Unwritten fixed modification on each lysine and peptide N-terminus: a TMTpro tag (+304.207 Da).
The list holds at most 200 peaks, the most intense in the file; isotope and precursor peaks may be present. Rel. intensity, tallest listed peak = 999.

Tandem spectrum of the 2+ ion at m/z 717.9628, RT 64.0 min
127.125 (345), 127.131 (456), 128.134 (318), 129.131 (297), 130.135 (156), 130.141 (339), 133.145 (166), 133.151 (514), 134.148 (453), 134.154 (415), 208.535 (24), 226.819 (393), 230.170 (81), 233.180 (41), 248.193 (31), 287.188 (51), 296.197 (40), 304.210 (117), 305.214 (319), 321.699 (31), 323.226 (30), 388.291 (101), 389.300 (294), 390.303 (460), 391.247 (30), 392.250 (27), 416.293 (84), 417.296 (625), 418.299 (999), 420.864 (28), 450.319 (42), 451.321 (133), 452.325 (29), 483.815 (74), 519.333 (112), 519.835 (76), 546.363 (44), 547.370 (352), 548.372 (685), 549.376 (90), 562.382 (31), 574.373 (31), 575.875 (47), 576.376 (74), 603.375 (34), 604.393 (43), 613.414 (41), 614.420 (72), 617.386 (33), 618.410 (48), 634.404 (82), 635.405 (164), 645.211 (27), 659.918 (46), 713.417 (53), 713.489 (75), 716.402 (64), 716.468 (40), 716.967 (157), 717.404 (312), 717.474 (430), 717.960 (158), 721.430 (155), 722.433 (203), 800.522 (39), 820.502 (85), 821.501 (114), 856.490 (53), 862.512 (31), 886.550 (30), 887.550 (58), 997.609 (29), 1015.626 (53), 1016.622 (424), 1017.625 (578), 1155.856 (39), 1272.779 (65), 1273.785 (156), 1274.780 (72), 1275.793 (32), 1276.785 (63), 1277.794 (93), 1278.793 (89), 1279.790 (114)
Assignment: IPVVSSPK - 99%
Mods: only the fixed ones | Chemical formula: C54[13C]14H117N11[15N]4O17 | Calculated mass: 1433.9103 Da | Share of listed intensity explained: 57% | Backbone bonds with an ion: 6 of 7 | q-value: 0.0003 | Precursor neutral mass: 1433.911 Da | Residues the ladder does not order: P2-V3
Fragment ions:
  451.321 y1
  548.372 y2
  635.405 y3
  722.433 y4
  821.501 y5
  1017.625 y7
  418.299 b1
  614.420 b3
  713.489 b4
  800.522 b5
  887.550 b6
  390.303 a1
  717.960 prec^2
  296.197 internal PVV
  305.214 intact tag
  127.125 reporter ion
  127.131 reporter ion
  128.134 reporter ion
  129.131 reporter ion
  130.135 reporter ion
  130.141 reporter ion
  133.145 reporter ion
  133.151 reporter ion
  134.148 reporter ion
  134.154 reporter ion
  452.325 y1+i
  549.376 y2+i

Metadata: The protein sample was treated with trypsin for digestion. The instrument in this experiment was Orbitrap Fusion Lumos.